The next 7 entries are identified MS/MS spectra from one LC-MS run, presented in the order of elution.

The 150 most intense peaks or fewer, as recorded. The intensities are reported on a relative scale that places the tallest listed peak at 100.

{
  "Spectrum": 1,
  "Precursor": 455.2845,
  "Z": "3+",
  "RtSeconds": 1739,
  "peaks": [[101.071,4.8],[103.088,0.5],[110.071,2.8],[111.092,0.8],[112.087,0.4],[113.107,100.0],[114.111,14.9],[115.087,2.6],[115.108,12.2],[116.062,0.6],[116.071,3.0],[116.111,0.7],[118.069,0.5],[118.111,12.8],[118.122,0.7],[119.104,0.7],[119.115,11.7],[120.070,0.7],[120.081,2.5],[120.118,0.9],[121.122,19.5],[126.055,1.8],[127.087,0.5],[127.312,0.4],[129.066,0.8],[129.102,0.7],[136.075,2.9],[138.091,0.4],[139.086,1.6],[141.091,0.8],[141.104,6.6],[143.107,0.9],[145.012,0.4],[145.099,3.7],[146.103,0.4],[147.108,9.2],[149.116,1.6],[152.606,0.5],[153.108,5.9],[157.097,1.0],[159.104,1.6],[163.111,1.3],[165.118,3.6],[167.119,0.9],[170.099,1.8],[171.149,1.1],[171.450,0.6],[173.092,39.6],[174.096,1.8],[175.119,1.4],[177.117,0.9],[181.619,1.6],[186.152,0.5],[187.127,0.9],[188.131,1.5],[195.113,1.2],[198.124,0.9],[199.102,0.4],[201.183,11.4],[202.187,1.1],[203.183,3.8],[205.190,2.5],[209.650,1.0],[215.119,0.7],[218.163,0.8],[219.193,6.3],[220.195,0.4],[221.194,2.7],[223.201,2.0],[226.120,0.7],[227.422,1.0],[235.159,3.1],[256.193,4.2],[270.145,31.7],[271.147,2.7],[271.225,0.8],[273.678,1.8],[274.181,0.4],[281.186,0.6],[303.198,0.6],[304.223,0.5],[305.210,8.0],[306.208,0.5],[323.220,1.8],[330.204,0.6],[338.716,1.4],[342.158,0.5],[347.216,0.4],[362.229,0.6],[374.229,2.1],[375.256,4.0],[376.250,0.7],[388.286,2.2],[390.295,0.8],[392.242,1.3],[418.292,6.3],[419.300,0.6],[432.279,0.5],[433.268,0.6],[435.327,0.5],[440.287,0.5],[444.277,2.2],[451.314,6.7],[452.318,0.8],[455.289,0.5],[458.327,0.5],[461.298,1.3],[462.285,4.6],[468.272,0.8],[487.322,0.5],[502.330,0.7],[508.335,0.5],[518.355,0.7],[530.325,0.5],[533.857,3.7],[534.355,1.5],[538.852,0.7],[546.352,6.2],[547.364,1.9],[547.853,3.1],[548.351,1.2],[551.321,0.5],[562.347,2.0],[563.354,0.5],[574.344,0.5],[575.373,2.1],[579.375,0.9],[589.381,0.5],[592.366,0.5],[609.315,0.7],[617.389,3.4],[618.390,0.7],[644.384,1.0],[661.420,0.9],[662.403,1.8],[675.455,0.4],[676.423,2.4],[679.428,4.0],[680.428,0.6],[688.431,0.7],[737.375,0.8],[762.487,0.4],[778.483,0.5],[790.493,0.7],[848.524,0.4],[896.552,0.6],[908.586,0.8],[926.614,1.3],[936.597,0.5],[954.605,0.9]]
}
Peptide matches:
1. [+304.2054]-LQAAPQK[+304.2054] (0.90)
Mods: an iTRAQ 8-plex tag on the N-terminus and an iTRAQ 8-plex tag on K7
Formula: C47[13C]14H106N16[15N]2O16
Precursor error: -9.4 ppm
Share of listed intensity explained: 47%
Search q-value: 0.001
Neutral mass: 1362.832 Da
Order not fixed by the main ion series: none
Identified fragments:
101.07: immonium Q
113.11: reporter ion
114.11: reporter ion
115.11: reporter ion
116.11: reporter ion
118.11: reporter ion
118.12: reporter ion
119.10: reporter ion
119.12: reporter ion
120.12: reporter ion
121.12: reporter ion
305.21: tag ion
330.20: y3-NH3^2+
338.72: y3^2+
374.23: y4^2+
390.30: a1
418.29: b1
451.31: y1
452.32: y1 isotope
455.29: precursor^3+
518.36: a2
546.35: b2
562.35: y2-NH3
563.35: y2-NH3 isotope
579.38: y2
617.39: b3
618.39: b3 isotope
676.42: y3
688.43: b4

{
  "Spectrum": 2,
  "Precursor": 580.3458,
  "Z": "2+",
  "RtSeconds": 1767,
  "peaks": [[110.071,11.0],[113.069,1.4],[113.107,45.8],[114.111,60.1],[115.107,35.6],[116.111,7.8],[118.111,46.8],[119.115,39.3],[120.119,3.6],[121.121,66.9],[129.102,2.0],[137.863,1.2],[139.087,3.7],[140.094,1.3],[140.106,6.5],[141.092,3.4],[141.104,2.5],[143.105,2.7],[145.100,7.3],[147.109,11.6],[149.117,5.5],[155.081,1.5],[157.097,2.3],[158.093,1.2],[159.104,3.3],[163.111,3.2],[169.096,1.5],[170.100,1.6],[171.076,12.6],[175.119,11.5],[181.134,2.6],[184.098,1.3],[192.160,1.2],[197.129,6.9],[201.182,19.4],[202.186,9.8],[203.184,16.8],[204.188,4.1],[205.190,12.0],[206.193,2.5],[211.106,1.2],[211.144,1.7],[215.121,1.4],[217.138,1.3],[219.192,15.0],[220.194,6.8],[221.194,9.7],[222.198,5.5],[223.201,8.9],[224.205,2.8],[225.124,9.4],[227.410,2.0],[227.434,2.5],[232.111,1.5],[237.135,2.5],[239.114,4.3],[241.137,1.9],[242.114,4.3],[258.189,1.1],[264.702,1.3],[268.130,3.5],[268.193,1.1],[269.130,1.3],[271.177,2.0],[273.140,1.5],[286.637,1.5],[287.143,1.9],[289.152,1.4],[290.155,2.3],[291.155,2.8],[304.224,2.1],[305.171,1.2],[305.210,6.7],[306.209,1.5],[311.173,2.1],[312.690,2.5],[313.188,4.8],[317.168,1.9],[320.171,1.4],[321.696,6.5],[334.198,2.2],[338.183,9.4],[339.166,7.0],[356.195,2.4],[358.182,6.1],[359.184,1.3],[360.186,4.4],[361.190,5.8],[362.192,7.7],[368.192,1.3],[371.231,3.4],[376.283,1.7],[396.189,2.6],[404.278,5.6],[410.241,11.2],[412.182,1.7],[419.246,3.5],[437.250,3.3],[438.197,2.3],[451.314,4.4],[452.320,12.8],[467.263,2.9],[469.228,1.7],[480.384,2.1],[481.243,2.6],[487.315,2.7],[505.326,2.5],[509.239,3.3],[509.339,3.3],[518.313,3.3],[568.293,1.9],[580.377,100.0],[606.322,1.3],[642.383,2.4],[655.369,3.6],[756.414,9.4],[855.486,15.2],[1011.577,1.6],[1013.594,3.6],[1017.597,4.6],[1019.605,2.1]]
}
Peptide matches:
1. [+304.2054]-VTHVMIR (0.90)
Mods: an iTRAQ 8-plex tag on the N-terminus
Formula: C44[13C]7H90N15[15N]O12S
Precursor error: -6.9 ppm
Share of listed intensity explained: 42%
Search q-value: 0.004
Neutral mass: 1158.677 Da
Order not fixed by the main ion series: M5-I6
Identified fragments:
110.07: immonium H
113.11: reporter ion
114.11: reporter ion
115.11: reporter ion
116.11: reporter ion
118.11: reporter ion
119.12: reporter ion
120.12: reporter ion
121.12: reporter ion
158.09: y1-NH3
175.12: y1
271.18: y2-NH3
305.21: tag ion
371.23: b4^2+
376.28: a1
404.28: b1
419.25: y3
487.32: b2-H2O
505.33: b2
518.31: y4
642.38: b3
655.37: y5
756.41: y6

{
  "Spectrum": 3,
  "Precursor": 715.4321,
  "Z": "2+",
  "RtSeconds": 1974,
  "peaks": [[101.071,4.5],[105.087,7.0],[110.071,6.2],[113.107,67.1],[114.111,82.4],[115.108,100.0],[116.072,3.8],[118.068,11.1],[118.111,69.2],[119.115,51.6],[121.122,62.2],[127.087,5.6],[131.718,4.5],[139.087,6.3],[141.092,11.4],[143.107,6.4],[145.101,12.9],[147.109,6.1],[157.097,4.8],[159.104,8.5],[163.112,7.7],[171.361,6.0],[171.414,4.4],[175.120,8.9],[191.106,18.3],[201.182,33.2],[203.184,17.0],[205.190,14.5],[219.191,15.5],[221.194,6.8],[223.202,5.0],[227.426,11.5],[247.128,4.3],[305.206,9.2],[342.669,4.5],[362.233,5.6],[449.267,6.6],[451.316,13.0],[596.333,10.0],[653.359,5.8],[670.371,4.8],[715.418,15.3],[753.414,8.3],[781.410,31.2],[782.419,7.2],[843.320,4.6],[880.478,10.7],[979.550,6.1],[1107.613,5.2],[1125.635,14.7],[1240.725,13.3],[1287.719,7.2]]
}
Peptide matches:
1. [+304.2054]-GSFGQVVK[+304.2054] (0.99)
Mods: an iTRAQ 8-plex tag on the N-terminus and an iTRAQ 8-plex tag on K8
Formula: C51[13C]14H108N16[15N]2O17
Precursor error: -3.8 ppm
Share of listed intensity explained: 62%
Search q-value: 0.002
Neutral mass: 1428.850 Da
Order not fixed by the main ion series: none
Identified fragments:
101.07: immonium Q
113.11: reporter ion
114.11: reporter ion
115.11: reporter ion
118.11: reporter ion
119.12: reporter ion
121.12: reporter ion
362.23: b1
449.27: b2
451.32: y1
596.33: b3
653.36: b4
753.41: a5
781.41: b5
782.42: b5 isotope
880.48: b6
979.55: b7

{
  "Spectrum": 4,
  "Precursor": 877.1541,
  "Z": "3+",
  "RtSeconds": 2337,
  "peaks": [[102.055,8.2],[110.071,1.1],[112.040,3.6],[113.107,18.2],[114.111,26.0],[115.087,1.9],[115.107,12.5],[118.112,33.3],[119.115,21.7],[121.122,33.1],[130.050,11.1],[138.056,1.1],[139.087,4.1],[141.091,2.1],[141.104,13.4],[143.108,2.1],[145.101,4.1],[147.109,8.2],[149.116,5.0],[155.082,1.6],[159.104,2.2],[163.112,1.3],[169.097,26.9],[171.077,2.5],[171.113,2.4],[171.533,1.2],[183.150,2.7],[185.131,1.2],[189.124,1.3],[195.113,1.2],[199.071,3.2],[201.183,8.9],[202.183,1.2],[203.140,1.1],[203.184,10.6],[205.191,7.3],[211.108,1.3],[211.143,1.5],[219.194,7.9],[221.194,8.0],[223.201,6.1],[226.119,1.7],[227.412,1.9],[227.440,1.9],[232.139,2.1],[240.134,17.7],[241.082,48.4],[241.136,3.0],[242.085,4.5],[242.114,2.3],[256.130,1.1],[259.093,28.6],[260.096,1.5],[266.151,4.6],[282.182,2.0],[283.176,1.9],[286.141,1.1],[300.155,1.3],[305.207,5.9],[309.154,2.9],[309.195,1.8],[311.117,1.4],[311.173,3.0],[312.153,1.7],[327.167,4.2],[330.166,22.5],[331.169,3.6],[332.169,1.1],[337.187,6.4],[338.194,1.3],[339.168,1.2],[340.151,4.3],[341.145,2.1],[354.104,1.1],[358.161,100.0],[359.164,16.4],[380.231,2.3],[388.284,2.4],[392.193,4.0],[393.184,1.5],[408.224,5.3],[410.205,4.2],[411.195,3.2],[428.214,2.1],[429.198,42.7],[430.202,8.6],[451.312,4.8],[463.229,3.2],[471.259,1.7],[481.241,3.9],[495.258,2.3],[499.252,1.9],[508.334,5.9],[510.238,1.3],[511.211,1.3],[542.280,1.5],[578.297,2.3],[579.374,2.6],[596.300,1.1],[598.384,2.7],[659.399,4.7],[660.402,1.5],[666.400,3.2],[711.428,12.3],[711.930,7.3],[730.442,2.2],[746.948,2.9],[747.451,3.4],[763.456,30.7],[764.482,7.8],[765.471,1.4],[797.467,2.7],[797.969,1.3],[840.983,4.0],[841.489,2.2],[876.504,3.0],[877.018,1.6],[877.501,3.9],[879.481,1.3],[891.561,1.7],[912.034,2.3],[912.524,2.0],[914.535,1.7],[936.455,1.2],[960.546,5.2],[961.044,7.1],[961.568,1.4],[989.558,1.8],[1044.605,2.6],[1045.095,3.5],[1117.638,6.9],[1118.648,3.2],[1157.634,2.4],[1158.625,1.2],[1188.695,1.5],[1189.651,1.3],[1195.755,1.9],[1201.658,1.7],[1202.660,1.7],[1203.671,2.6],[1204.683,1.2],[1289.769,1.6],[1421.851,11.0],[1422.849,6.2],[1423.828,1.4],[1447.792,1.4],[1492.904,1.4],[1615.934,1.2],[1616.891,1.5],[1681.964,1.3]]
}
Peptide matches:
1. [+42.0106]-SEVALPAPAASTAPEK[+304.2054]PSAGK[+304.2054] (0.99)
Mods: acetylation on the N-terminus, an iTRAQ 8-plex tag on K16 and an iTRAQ 8-plex tag on K21
Formula: C102[13C]14H193N29[15N]2O37
Precursor error: -6.8 ppm
Share of listed intensity explained: 73%
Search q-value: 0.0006
Neutral mass: 2628.440 Da
Order not fixed by the main ion series: P6-A7, P14-E15
Identified fragments:
102.06: a1
113.11: reporter ion
114.11: reporter ion
115.11: reporter ion
118.11: reporter ion
119.12: reporter ion
121.12: reporter ion
130.05: b1
169.10: PA internal
171.11: VA internal
183.15: LP-CO internal
211.14: LP internal
240.13: APA internal
241.08: b2-H2O
241.14: APA internal isotope
242.09: b2-H2O isotope
256.13: PSA internal
259.09: b2
260.10: b2 isotope
266.15: PAP internal
282.18: ALP internal
300.16: EVA internal
327.17: PAAS internal
330.17: a3
331.17: a3 isotope
332.17: a3 2nd isotope
337.19: PAPA internal
338.19: PAPA internal isotope
340.15: b3-H2O
358.16: b3
359.16: b3 isotope
408.22: PAPAA internal
411.20: b4-H2O
428.21: PAAST internal
429.20: b4
430.20: b4 isotope
451.31: y1
499.25: PAASTA internal
508.33: y2
542.28: b5
579.37: y3
598.38: y6^2+
659.40: PEK[+304.2054] internal
660.40: PEK[+304.2054] internal isotope
666.40: y4
711.43: y8^2+
711.93: y8^2+ isotope
730.44: APEK[+304.2054] internal
746.95: y9^2+
747.45: y9^2+ isotope
763.46: y5
797.47: y10^2+
797.97: y10^2+ isotope
840.98: y11^2+
841.49: y11^2+ isotope
912.03: y13^2+
960.55: y14^2+
961.04: y14^2+ isotope
1044.61: y16^2+
1195.76: y6
1421.85: y8
1422.85: y8 isotope
1492.90: y9

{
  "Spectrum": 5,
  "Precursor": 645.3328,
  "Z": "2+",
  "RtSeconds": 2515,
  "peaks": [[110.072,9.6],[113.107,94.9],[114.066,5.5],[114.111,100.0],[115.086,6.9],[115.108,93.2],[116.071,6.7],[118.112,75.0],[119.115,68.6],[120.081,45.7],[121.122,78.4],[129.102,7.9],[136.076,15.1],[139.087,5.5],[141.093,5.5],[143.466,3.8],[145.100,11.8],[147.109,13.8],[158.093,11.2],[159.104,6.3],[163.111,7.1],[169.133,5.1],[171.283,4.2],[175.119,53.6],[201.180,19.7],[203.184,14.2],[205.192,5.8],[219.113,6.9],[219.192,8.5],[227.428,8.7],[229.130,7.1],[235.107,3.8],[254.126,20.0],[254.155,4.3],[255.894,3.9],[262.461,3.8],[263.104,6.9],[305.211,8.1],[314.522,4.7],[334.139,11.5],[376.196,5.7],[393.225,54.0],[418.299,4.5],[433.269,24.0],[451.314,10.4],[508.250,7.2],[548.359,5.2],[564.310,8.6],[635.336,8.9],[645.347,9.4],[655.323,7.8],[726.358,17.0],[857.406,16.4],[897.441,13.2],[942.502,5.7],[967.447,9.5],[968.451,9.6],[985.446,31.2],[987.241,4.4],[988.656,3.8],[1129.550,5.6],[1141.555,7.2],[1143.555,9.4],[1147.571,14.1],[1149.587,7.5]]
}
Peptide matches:
1. [+304.2054]-QMAFDFAR (0.99)
Mods: an iTRAQ 8-plex tag on the N-terminus
Formula: C51[13C]7H88N15[15N]O15S
Precursor error: -2.4 ppm
Share of listed intensity explained: 64%
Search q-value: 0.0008
Neutral mass: 1288.651 Da
Order not fixed by the main ion series: F6-A7
Identified fragments:
113.11: reporter ion
114.11: reporter ion
115.11: reporter ion
118.11: reporter ion
119.12: reporter ion
121.12: reporter ion
158.09: y1-NH3
175.12: y1
229.13: y2-NH3
305.21: tag ion
334.14: AFD internal
376.20: y3-NH3
393.23: y3
433.27: b1
508.25: y4
564.31: b2
655.32: y5
726.36: y6
857.41: y7
897.44: b5

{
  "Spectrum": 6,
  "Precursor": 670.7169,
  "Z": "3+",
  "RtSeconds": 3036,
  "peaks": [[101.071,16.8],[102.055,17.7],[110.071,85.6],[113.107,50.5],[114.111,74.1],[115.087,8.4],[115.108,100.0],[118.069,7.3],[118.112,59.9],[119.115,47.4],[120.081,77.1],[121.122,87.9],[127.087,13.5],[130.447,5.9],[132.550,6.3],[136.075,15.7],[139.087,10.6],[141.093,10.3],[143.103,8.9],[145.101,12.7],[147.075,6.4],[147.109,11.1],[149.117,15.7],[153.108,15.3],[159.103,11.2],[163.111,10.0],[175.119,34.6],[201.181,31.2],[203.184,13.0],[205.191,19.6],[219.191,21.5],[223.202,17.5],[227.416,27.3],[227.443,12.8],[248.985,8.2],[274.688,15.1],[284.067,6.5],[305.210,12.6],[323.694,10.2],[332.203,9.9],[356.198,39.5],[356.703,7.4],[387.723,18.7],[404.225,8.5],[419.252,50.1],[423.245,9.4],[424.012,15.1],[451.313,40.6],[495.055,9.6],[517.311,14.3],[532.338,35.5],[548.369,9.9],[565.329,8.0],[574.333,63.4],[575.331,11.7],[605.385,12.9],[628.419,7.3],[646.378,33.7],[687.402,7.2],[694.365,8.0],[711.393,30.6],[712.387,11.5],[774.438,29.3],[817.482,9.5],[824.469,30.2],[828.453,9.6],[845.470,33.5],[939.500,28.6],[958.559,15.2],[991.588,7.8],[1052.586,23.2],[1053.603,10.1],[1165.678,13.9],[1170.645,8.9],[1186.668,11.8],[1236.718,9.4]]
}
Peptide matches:
1. [+304.2054]-NLNQALLDLHGLASAR (0.99)
Mods: an iTRAQ 8-plex tag on the N-terminus
Formula: C80[13C]7H148N27[15N]O26
Precursor error: -1.8 ppm
Share of listed intensity explained: 63%
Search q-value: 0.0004
Neutral mass: 2009.129 Da
Order not fixed by the main ion series: A13-A15
Identified fragments:
101.07: immonium Q
110.07: immonium H
113.11: reporter ion
114.11: reporter ion
115.11: reporter ion
118.11: reporter ion
119.12: reporter ion
121.12: reporter ion
175.12: y1
305.21: tag ion
356.20: y7^2+
404.23: y4
419.25: b1
517.31: y5
532.34: b2
574.33: y6
575.33: y6 isotope
646.38: b3
694.37: y7-NH3
711.39: y7
774.44: b4
817.48: a5
824.47: y8
828.45: b5-NH3
845.47: b5
939.50: y9
958.56: b6
1052.59: y10
1165.68: y11
1186.67: b8
1236.72: y12

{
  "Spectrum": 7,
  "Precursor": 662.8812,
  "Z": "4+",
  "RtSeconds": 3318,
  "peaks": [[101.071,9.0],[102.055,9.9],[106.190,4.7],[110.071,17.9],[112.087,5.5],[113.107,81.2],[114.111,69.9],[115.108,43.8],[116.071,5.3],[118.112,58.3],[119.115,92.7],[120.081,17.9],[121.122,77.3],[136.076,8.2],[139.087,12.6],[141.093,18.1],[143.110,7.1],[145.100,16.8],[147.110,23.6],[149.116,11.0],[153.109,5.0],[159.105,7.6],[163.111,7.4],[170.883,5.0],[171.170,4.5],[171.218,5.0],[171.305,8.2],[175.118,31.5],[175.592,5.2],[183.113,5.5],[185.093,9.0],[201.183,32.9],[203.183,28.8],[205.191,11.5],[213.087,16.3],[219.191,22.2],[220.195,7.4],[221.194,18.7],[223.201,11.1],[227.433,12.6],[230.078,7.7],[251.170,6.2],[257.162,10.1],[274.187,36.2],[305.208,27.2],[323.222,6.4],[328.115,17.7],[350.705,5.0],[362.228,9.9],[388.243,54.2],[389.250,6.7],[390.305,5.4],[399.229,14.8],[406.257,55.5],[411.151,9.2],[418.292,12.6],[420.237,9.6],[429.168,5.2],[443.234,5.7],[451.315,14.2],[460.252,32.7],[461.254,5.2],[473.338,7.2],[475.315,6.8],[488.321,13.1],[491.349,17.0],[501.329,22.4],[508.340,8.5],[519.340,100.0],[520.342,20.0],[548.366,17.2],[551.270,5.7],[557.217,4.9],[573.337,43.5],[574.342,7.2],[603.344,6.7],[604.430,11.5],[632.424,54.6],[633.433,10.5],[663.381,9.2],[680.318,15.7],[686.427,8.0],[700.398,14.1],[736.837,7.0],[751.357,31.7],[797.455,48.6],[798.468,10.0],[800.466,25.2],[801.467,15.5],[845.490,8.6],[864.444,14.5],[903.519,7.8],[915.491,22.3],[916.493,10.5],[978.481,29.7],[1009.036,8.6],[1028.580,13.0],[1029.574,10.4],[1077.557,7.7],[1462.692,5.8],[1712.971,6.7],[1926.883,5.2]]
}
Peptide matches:
1. [+304.2054]-TLLPDDTQK[+304.2054]LDNLLGEVR (0.99)
Mods: an iTRAQ 8-plex tag on the N-terminus and an iTRAQ 8-plex tag on K9
Formula: C102[13C]14H198N30[15N]2O37
Precursor error: -1.9 ppm
Share of listed intensity explained: 55%
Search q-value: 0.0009
Neutral mass: 2647.496 Da
Order not fixed by the main ion series: P4-D6, T7-K9, G15-E16
Identified fragments:
101.07: immonium Q
102.06: immonium E
112.09: immonium R-NH3
113.11: reporter ion
114.11: reporter ion
115.11: reporter ion
118.11: reporter ion
119.12: reporter ion
121.12: reporter ion
175.12: y1
257.16: y2-NH3
274.19: y2
328.12: PDD internal
406.26: b1
460.25: y4
461.25: y4 isotope
491.35: a2
501.33: b2-H2O
519.34: b2
520.34: b2 isotope
557.22: PDDTQ internal
573.34: y5
574.34: y5 isotope
604.43: a3
632.42: b3
686.43: y6
800.47: y7
801.47: y7 isotope
845.49: y12^2+
915.49: y8
916.49: y8 isotope
1009.04: y15^2+
1028.58: y9
1029.57: y9 isotope
Apparently also in the isolation window: [+304.2054]-DMEALNVLPPDVLTR/3 at m/z 663.03, with y3 389.25, y4 488.32, y5 603.34, b3 680.32, y6 700.40, b4 751.36, y7 797.46, b5 864.44, b6 978.48, b7 1077.56

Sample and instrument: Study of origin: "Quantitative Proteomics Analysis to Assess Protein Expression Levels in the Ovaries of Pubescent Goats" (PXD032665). Organism of origin: Capra hircus. The sample: strain: Anhui white goat; material: ovary; itraq mix: prepubertal and pubertal ovaries. The proteins had been digested by trypsin. Instrument | Q Exactive HF.